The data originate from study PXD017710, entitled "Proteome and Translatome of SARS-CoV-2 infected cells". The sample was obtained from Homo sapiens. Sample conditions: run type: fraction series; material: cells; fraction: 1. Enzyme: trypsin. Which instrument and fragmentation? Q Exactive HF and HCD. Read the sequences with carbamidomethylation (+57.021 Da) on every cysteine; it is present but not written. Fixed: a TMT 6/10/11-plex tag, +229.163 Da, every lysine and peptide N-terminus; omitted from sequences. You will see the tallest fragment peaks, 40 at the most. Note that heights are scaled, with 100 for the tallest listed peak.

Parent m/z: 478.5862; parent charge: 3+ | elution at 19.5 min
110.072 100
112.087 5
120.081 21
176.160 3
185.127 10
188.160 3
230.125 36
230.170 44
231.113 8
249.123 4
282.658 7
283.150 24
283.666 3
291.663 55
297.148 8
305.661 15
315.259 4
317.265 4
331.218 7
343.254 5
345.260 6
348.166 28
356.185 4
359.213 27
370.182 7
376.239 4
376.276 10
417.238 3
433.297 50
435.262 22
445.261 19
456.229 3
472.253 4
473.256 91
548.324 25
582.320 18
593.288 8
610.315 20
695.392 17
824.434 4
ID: ENHEFDGK
Match probability: 99%
Calculated monoisotopic mass: 1432.7352 Da; Mass error: +1.1 ppm; Backbone bonds with an ion: 7 of 7; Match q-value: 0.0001; Protein: Long-chain fatty acid transport protein 2 (SLC27A2, O14975); Location: 533-540; Organism: Homo sapiens; Measured neutral mass: 1432.737 Da
Labelled peaks:
110.072 100 imm H
112.087 5 n/a
120.081 21 imm F
176.160 3 n/a
185.127 10 n/a
188.160 3 n/a
230.125 36 n/a
230.170 44 whole tag
231.113 8 n/a
249.123 4 n/a
282.658 7 n/a
283.150 24 n/a
283.666 3 n/a
291.663 55 n/a
297.148 8 b(3)-NH3++
305.661 15 b(3)++
315.259 4 n/a
317.265 4 n/a
331.218 7 a(1)
343.254 5 n/a
345.260 6 n/a
348.166 28 n/a
356.185 4 n/a
359.213 27 b(1)
370.182 7 b(4)++
376.239 4 n/a
376.276 10 y(1)
417.238 3 n/a
433.297 50 y(2)
435.262 22 n/a
445.261 19 a(2)
456.229 3 b(2)-NH3
472.253 4 n/a
473.256 91 b(2)
548.324 25 y(3)
582.320 18 a(3)
593.288 8 b(3)-NH3
610.315 20 b(3)
695.392 17 y(4)
824.434 4 y(5)